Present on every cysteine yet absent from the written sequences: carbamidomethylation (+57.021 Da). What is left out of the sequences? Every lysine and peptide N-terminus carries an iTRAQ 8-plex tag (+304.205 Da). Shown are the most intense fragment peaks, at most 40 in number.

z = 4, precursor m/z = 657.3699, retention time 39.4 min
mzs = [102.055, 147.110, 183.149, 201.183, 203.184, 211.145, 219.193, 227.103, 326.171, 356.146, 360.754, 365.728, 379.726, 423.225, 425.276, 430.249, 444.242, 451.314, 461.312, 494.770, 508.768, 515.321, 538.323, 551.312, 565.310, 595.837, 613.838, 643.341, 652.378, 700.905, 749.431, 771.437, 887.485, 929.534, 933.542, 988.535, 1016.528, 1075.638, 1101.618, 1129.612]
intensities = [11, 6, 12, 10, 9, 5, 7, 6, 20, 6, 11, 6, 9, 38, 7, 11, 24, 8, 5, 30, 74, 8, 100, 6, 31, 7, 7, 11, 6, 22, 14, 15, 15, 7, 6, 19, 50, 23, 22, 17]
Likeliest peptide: RAPEEELPPLDPEEIRK
Conf.: 0.99
Mods: only the fixed ones
Elemental formula: C102[13C]14H192N30[15N]2O36
Precursor mass error: -3.1 ppm
Bonds covered: 12 of 16
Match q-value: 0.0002
Neutral mass: 2625.450 Da
Residues the ladder does not order: A2-E4, P12-E13, I15-R16
Annotated peaks:
mz,ion
102.055,immonium E
183.149,LP-CO internal
211.145,LP internal
227.103,PE internal
326.171,PLD internal
356.146,PEE internal
360.754,y3++
379.726,b4++
423.225,PPLD internal
425.276,y4++
444.242,b5++
451.314,y1
461.312,b1
508.768,b6++
515.321,b2-NH3
538.323,y6++
565.310,b7++
595.837,y7++
613.838,b8++
652.378,y8++
700.905,y9++
749.431,y10++
887.485,b5
988.535,a6
1016.528,b6
1075.638,y6
1101.618,a7
1129.612,b7

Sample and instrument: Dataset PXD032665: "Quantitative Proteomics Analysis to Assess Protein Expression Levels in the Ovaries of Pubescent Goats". The biological material was derived from Capra hircus. Recorded for this sample: strain: Anhui white goat; material: ovary; itraq mix: prepubertal and pubertal ovaries. Proteolysis: trypsin. Which instrument? Q Exactive HF.